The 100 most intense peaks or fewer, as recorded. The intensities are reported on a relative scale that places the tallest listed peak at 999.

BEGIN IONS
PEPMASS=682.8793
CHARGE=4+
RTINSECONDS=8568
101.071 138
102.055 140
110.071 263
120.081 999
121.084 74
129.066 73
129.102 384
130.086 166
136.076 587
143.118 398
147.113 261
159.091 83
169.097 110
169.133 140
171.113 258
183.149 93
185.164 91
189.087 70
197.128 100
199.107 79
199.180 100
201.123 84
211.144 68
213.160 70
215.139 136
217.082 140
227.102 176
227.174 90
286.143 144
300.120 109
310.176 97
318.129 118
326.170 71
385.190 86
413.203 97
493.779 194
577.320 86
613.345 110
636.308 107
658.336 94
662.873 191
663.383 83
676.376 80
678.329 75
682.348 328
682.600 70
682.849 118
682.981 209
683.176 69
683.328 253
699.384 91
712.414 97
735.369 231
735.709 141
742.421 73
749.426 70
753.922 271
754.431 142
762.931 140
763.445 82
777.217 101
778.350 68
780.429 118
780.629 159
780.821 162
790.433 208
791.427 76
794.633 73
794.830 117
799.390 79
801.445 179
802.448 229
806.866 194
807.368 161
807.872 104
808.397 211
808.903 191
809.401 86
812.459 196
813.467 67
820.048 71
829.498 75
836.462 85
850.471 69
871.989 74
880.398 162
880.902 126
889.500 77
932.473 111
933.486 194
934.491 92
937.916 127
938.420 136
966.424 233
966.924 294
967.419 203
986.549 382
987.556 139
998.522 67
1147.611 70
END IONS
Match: GRVETGVLKPGMVVTFAPVNVTTEVK
Assignment confidence: near certain
Other candidates: none
Modified residues: none; Formula: C122H206N32O36S; Monoisotopic mass: 2727.4993 Da; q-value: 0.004; Cleavage: one end was not made by the enzyme
Assigned peaks: y1+ +K 147.113, y5+ 577.320, y6+ +V 676.376, y7+ +N 790.433, y8+ +V 889.500, y9+ +P 986.549, y9++ 493.779, b7+ 699.384, b8+ +L 812.459, b12++ 613.345, b13++ +V 662.873, b14++ +V 712.414, b15++ +T 762.931, b16++ +F 836.462, b17++ +A 871.989, y1-H2O+ 129.102, y1-NH3+ 130.086, b15-H2O++ 753.922, PGMV internal 385.190, E immonium 102.055, F immonium 120.081, F immonium iso1 121.084, b8+ iso1 813.467, y9+ iso1 987.556

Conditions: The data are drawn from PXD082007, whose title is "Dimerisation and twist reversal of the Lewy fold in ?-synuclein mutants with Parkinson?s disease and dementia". Origin (species): Homo sapiens. Sarkosyl-insoluble pellets dissolved in hexafluoroisopropanol, dried, reduced/alkylated in urea, digested with Lys-C then trypsin, desalted on C18/Poros R3 stage tips; label-free LC-MS/MS on Q Exactive Plus Orbitrap. Sample conditions: material: brain; extract: sarkosyl-insoluble fraction; method: label-free LC-MS/MS, Q Exactive Plus. The protease used was trypsin. The fragmentation method was HCD.